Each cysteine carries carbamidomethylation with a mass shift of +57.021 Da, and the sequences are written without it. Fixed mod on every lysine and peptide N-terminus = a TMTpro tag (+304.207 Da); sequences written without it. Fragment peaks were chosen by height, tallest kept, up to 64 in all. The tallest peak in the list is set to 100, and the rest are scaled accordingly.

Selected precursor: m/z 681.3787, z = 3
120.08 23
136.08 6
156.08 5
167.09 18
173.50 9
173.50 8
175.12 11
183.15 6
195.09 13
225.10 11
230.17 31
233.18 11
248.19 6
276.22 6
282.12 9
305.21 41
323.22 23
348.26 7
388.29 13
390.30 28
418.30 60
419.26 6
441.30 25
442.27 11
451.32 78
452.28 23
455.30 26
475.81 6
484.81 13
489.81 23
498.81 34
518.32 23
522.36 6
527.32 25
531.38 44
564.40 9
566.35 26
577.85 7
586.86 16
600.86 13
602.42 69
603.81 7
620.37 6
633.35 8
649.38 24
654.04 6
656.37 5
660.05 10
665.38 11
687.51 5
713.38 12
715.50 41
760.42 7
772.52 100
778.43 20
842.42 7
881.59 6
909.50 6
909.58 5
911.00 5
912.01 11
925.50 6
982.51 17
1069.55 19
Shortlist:
  IIALGHSGFEM(ox)DK (99%)
Theoretical neutral mass: 2041.1163 Da
Mass error: -1.0 ppm
Matched intensity: 73%
Cleavages seen: 12 of 12
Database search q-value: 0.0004
Source protein: 5'-nucleotidase (Nt5e, P21588)
Position in protein: 217-229
Species: Rattus norvegicus
Precursor neutral mass: 2041.114 Da
Order taken from the database: none
Ion assignments: b(5) (772.52); y(1) (451.32); b(3) (602.42); b(1) (418.30); b(2) (531.38); tag ion (305.21); b(4) (715.50); b(7)²⁺ (498.81); a(1) (390.30); b(6)²⁺ (455.30); y(2) (566.35); b(8)²⁺ (527.32); y(3)-CH4SO (649.38); b(8)-H2O²⁺ (518.32); imm. F (120.08); b(7)-H2O²⁺ (489.81); y(4)-CH4SO (778.43); y(7)-CH4SO (1069.55); GH-CO internal (167.09); y(6)-CH4SO (982.51); b(9)²⁺ (600.86); GH internal (195.09); y(3) (713.38); HS internal (225.10); b(10)²⁺ (665.38); precursor-CH4SO³⁺ (660.05); GHS internal (282.12); y(4) (842.42); y(5)-CH4SO (925.50); a(6) (881.59); a(4) (687.51); b(10)-H2O²⁺ (656.37); b(6) (909.58)

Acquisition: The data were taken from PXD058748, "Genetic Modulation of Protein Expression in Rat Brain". The sample is from Rattus norvegicus. Conditions of this sample: material: whole brain. Peptides were generated by digestion with trypsin. Setup: Orbitrap Fusion, HCD.